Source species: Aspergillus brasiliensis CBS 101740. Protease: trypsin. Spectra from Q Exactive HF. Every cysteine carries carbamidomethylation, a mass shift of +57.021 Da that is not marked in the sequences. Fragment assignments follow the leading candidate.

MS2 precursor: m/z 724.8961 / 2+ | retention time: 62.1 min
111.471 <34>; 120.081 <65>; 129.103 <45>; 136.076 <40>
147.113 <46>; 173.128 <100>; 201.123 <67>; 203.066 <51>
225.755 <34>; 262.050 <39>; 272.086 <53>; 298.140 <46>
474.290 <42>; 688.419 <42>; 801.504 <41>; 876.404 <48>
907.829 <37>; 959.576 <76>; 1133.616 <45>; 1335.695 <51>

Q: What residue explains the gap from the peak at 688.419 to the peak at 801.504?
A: Gap 113.085: leucine or isoleucine (L/I), residue mass 113.084.

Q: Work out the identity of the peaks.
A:
y1-H2O: 129.103
y1: 147.113
a2: 173.128
b2: 201.123
int(SD): 203.066
b3-H2O: 298.140
y4: 474.290
y6: 688.419
y7: 801.504
y9: 959.576
y13: 1335.695

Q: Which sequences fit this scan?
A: LSDSSGTLTLDLVK [almost certain]

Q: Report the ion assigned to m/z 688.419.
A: It is y6 at m/z 688.419: the last 6 residues (TLDLVK), charge 1+.

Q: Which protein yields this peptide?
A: Gelsolin-like domain-containing protein (ASPBRDRAFT_124819, A0A1L9UKH8), residues 294 to 307.

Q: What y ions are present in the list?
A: y1, y4, y6, y7, y9 and y13.